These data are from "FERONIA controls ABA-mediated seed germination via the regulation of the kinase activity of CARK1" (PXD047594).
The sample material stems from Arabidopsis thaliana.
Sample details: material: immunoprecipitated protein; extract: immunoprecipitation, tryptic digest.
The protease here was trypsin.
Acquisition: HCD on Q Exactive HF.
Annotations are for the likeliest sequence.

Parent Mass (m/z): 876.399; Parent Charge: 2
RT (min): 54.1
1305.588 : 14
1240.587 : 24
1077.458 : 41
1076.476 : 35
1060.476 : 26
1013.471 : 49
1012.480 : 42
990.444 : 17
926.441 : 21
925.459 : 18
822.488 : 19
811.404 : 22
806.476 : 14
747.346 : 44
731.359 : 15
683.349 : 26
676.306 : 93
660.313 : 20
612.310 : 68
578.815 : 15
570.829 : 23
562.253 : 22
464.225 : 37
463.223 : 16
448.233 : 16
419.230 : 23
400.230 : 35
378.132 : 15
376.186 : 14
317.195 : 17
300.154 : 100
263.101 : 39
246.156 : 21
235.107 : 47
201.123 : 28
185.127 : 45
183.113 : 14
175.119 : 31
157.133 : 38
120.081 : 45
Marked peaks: 175.12 -> y1 | 246.16 -> y2 | 317.20 -> y3 | 464.23 -> y4 | 676.31 -> y6 | 747.35 -> y7 | 990.44 -> y9 | 1077.46 -> y10 | 1305.59 -> y12 | 185.13 -> b2 | 300.15 -> b3 | 562.25 -> b5 | 1076.48 -> b10 | 400.23 -> y4-CH4SO | 612.31 -> y6-CH4SO | 683.35 -> y7-CH4SO | 811.40 -> y8-CH4SO | 1013.47 -> y10-CH4SO | 157.13 -> a2 | 183.11 -> int. LS-H2O | 201.12 -> int. LS | 235.11 -> int. DF-CO | 263.10 -> int. DF | 376.19 -> int. FDL | 378.13 -> int. DFD | 120.08 -> immonium F
Candidate: IADFDLSN[Deamidated]QAPDM[Oxidation]AAR (0.70) / IADFDLSNQ[Deamidated]APDM[Oxidation]AAR (0.15) / IADFDLSN[Deamidated]QAP[Oxidation]DMAAR (0.10)